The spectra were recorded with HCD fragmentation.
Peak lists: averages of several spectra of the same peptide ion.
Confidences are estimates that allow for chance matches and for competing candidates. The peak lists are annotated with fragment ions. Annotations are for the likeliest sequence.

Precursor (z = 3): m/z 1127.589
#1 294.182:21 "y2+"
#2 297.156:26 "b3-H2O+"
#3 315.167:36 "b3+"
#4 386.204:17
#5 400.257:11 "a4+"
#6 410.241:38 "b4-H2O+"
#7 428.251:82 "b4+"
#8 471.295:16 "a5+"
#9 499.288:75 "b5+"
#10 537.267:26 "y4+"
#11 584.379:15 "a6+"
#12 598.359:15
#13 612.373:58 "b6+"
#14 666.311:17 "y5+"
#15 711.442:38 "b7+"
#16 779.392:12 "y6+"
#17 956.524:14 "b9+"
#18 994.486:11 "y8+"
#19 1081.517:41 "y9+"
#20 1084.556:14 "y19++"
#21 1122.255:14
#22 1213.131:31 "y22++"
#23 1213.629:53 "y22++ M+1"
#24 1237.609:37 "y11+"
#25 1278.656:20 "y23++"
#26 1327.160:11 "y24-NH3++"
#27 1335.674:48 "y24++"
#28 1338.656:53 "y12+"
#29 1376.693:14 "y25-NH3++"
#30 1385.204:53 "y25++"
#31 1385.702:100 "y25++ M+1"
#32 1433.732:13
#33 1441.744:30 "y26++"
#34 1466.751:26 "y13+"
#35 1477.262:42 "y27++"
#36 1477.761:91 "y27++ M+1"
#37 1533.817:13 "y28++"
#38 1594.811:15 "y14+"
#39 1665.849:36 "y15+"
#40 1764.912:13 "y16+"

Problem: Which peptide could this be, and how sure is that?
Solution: ADKIAIVNMGSLFQQVAQKTGVSNTLENEFK 99%

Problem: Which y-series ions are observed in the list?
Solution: y2, y4, y5, y6, y8, y9, y11, y12, y13, y14, y15, y16, y19, y22, y23, y24, y25, y26, y27 and y28.

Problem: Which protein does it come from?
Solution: Chaperone protein Skp (skp, P0AEU7), residues 21 to 51.